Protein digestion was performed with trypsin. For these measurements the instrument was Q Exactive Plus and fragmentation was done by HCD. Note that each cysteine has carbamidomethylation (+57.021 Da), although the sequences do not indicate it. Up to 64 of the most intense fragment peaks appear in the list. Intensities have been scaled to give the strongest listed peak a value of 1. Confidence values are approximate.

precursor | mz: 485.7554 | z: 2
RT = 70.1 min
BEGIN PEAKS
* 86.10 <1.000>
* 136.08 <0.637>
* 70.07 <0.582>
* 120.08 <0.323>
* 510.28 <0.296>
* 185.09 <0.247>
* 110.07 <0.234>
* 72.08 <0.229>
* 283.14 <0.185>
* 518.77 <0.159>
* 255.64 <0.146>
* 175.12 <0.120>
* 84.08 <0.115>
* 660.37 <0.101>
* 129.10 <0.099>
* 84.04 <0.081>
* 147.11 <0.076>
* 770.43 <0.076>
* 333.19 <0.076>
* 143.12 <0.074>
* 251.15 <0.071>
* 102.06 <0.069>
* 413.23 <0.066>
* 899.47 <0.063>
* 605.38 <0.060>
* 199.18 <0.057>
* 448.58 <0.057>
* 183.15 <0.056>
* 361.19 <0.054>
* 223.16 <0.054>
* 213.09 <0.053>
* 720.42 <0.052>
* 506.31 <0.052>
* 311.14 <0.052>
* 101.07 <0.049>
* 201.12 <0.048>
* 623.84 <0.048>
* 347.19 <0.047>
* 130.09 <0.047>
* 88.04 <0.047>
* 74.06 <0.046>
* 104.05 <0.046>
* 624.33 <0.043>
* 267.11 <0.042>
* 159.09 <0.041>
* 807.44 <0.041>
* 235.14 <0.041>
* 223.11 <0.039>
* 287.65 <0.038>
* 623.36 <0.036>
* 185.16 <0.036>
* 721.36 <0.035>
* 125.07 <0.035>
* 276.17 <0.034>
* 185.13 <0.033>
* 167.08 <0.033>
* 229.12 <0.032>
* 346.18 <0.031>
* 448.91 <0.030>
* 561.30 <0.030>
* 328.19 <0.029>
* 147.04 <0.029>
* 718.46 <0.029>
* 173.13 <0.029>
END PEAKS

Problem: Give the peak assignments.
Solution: 136.08 (imm(Y)) | 120.08 (imm(F)) | 72.08 (imm(V)) | 283.14 (a2) | 84.08 (imm(K-NH3)) | 660.37 (y5) | 129.10 (y1-H2O) | 84.04 (imm(E-H2O)) | 147.11 (y1) | 333.19 (y2) | 102.06 (imm(E)) | 311.14 (b2) | 130.09 (y1-NH3) | 159.09 (imm(W)) | 807.44 (y6) | 561.30 (y4) | 328.19 (int. VEV)

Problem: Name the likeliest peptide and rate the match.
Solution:
1. YFVEVWK, very high

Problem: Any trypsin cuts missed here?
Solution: No site was missed.